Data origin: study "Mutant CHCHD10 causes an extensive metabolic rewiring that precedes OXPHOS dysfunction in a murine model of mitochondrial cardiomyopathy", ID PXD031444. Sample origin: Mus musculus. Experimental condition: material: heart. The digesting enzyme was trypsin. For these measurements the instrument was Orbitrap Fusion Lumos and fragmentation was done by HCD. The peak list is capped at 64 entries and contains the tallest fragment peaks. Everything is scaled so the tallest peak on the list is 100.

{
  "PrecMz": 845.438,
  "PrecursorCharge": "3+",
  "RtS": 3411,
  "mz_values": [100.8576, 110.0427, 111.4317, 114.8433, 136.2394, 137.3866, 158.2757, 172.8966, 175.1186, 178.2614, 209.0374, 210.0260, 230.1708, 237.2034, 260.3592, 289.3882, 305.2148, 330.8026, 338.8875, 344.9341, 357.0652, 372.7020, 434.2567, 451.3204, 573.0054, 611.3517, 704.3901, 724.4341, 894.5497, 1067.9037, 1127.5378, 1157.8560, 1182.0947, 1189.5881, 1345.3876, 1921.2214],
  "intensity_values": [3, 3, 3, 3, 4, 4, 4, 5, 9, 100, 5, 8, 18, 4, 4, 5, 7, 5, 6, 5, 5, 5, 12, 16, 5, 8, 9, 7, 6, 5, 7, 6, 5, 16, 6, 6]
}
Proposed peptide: [TMTpro]-EAFSC[Carbamidomethyl]IDQNRDGIIC[Carbamidomethyl]K[TMTpro]
Probability: 0.90
Mods: a TMTpro tag on the N-terminus, carbamidomethylation on C5, carbamidomethylation on C15 and a TMTpro tag on K16
Cleavages seen: 6 of 15
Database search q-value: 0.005
Protein: Myosin regulatory light chain 2, atrial isoform (Myl7, Q9QVP4)
Protein positions: 39-54
Stretches of unproven order: A2-D7, Q8-D11, G12-I13
Explained peaks: 305.2148 [tag ion], 434.2567 [b1], 451.3204 [y1], 611.3517 [y2], 704.3901 [y9^2+], 724.4341 [y3], 894.5497 [y5], 1127.5378 [b7]